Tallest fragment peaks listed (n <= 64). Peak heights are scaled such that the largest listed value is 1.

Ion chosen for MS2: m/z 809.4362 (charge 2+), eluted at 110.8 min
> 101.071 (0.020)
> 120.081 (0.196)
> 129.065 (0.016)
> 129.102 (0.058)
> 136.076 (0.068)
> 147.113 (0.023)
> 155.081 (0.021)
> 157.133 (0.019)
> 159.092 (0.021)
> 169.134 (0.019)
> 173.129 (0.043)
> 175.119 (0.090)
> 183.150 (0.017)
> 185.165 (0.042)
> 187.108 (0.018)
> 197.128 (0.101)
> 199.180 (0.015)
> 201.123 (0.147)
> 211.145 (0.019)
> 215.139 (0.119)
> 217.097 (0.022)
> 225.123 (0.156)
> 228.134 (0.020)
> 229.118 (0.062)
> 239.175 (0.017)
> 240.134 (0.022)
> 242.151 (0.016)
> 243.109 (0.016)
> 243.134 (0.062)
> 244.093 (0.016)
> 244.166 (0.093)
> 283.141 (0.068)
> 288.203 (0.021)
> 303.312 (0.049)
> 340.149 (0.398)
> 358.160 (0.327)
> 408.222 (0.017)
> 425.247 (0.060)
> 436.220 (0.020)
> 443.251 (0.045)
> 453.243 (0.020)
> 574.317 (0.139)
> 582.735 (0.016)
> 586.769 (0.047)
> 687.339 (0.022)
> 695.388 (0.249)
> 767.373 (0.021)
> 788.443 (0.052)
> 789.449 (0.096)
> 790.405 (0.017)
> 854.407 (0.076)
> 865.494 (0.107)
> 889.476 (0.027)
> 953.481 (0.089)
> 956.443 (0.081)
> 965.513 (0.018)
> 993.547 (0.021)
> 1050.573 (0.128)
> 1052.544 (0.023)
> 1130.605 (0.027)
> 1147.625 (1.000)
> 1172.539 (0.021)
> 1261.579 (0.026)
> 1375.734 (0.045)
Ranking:
1. EIDIPGQGLP(ox)FFLR - 70%
Measured neutral mass: 1616.858 Da
Assignments:
> 101.071 (0.020) Q immonium
> 120.081 (0.196) F immonium
> 129.065 (0.016) n/a
> 129.102 (0.058) n/a
> 136.076 (0.068) n/a
> 147.113 (0.023) n/a
> 155.081 (0.021) internal PG
> 157.133 (0.019) n/a
> 159.092 (0.021) n/a
> 169.134 (0.019) n/a
> 173.129 (0.043) n/a
> 175.119 (0.090) y_1
> 183.150 (0.017) internal IP-CO
> 185.165 (0.042) n/a
> 187.108 (0.018) n/a
> 197.128 (0.101) n/a
> 199.180 (0.015) n/a
> 201.123 (0.147) internal ID-CO
> 211.145 (0.019) internal IP
> 215.139 (0.119) a_2
> 217.097 (0.022) n/a
> 225.123 (0.156) b_2-H2O
> 228.134 (0.020) n/a
> 229.118 (0.062) internal ID
> 239.175 (0.017) n/a
> 240.134 (0.022) n/a
> 242.151 (0.016) n/a
> 243.109 (0.016) internal GQG
> 243.134 (0.062) b_2
> 244.093 (0.016) n/a
> 244.166 (0.093) n/a
> 283.141 (0.068) internal PGQ
> 288.203 (0.021) y_2
> 303.312 (0.049) n/a
> 340.149 (0.398) b_3-H2O
> 358.160 (0.327) b_3
> 408.222 (0.017) n/a
> 425.247 (0.060) n/a
> 436.220 (0.020) n/a
> 443.251 (0.045) n/a
> 453.243 (0.020) internal PGQGL
> 574.317 (0.139) y_10^2
> 582.735 (0.016) n/a
> 586.769 (0.047) n/a
> 687.339 (0.022) n/a
> 695.388 (0.249) y_5
> 767.373 (0.021) n/a
> 788.443 (0.052) n/a
> 789.449 (0.096) n/a
> 790.405 (0.017) n/a
> 854.407 (0.076) n/a
> 865.494 (0.107) y_7
> 889.476 (0.027) n/a
> 953.481 (0.089) n/a
> 956.443 (0.081) n/a
> 965.513 (0.018) n/a
> 993.547 (0.021) y_8
> 1050.573 (0.128) y_9
> 1052.544 (0.023) n/a
> 1130.605 (0.027) y_10-NH3
> 1147.625 (1.000) y_10
> 1172.539 (0.021) n/a
> 1261.579 (0.026) n/a
> 1375.734 (0.045) y_12

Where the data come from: Proteins were subjected to digestion with trypsin. The experiment used Q Exactive HF as its mass spectrometer.